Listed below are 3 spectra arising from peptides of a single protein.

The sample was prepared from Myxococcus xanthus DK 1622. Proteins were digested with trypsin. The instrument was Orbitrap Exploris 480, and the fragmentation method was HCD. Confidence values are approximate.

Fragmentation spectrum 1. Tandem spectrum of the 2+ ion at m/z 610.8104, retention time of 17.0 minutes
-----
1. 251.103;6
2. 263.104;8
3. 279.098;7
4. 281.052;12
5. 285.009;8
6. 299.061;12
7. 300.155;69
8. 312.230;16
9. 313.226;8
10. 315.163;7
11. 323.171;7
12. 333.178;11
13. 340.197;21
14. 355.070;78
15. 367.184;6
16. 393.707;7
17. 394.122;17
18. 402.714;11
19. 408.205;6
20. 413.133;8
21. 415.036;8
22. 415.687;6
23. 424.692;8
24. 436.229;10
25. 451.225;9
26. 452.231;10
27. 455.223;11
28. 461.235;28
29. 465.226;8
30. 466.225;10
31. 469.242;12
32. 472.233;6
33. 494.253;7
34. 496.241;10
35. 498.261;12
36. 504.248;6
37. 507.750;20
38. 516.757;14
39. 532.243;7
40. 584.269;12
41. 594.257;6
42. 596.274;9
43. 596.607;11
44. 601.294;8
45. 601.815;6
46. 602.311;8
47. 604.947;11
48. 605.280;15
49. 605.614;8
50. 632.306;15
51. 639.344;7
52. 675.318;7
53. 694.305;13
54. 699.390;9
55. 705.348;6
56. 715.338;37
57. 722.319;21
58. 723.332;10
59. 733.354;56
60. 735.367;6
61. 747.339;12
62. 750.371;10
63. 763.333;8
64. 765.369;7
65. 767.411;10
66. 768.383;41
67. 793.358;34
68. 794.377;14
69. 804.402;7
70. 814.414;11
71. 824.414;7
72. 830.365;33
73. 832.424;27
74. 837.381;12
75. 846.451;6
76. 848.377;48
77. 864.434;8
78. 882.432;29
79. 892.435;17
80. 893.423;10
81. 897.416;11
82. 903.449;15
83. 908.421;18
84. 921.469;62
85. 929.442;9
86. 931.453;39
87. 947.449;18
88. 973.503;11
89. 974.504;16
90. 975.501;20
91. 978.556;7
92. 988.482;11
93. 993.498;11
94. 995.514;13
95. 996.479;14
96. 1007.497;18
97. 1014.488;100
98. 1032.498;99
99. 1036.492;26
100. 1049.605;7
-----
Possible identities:
1. ALDPNKEYTVA [0.99]
What each peak is: b3 = 300.16; internal-PNK = 340.20; y8-18(2+) = 452.23; internal-DPNK = 455.22; y8(2+) = 461.24; b8(2+) = 466.23; internal-PNKE = 469.24; b9-18(2+) = 507.75; b9(2+) = 516.76; prec-18(2+) = 601.82; internal-PNKEY = 632.31; b6 = 639.34; internal-PNKEYT = 733.35; b7-18 = 750.37; b7 = 768.38; y7 = 824.41; y8-18 = 903.45; y8 = 921.47; b8 = 931.45; b9-18 = 1014.49; b9 = 1032.50; y9 = 1036.49

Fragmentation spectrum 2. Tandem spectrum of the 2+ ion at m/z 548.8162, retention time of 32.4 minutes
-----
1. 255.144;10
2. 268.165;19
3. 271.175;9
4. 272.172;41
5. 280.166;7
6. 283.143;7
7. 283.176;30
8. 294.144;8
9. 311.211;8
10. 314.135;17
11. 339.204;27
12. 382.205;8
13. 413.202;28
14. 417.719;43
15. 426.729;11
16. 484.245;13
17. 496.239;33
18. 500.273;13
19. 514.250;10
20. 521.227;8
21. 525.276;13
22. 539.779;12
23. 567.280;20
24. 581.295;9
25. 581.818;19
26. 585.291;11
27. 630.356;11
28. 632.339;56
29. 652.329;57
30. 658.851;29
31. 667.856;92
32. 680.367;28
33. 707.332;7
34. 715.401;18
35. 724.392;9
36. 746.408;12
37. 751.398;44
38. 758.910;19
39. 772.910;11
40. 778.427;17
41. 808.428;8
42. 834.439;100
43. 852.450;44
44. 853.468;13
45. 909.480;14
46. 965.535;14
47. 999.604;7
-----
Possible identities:
1. APVAPSEVTLL [0.98]
What each peak is: b3 = 268.17; internal-PSE = 314.14; b4 = 339.20; internal-PSEV = 413.20; internal-PSEVT = 514.25; internal-PVAPSE = 581.30; b7 = 652.33; b8 = 751.40; b9-18 = 834.44; b9 = 852.45; b10 = 965.54

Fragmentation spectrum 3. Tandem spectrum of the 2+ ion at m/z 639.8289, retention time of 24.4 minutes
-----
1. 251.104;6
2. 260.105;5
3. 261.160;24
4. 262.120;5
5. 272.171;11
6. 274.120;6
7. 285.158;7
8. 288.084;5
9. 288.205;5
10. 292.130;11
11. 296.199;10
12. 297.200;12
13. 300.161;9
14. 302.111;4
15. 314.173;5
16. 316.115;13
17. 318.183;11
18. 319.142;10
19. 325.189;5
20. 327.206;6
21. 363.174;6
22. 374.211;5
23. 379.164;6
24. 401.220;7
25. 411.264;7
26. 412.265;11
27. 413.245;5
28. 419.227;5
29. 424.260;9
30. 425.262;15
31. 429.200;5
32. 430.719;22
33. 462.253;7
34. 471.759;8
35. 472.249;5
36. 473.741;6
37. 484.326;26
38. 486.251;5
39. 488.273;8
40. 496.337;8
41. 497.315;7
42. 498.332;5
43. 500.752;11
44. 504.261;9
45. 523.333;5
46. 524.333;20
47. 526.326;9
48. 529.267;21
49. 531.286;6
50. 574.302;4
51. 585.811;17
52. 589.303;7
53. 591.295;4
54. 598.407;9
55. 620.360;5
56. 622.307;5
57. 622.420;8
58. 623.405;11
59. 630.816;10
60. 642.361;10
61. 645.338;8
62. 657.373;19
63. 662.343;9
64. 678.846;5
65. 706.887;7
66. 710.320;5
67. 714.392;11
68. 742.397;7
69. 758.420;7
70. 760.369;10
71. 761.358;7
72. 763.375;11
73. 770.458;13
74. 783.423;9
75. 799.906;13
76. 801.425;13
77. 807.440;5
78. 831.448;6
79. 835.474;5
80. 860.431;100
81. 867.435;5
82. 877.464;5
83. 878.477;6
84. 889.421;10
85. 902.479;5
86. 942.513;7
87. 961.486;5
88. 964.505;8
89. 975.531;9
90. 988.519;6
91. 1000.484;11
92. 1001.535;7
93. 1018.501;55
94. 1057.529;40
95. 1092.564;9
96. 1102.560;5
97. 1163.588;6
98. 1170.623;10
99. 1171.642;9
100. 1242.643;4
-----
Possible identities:
1. FLGTPTAEVMGR [0.99]
What each peak is: b2 = 261.16; b3 = 318.18; b4-18 = 401.22; b4 = 419.23; y8(2+) = 430.72; y4 = 462.25; y10-18(2+) = 500.75; y5 = 591.30; prec-18(2+) = 630.82; y7 = 763.38; y8 = 860.43; y9 = 961.49; y10-18 = 1000.48; y10 = 1018.50

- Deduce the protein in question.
  5'-nucleotidase family protein (MXAN_2470, Q1D9I3).

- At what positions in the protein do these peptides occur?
  APVAPSEVTLL (46-56), FLGTPTAEVMGR (122-133), ALDPNKEYTVA (451-461).

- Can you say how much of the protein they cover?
  The peptides include 34 of the 513 residues of the protein (7%).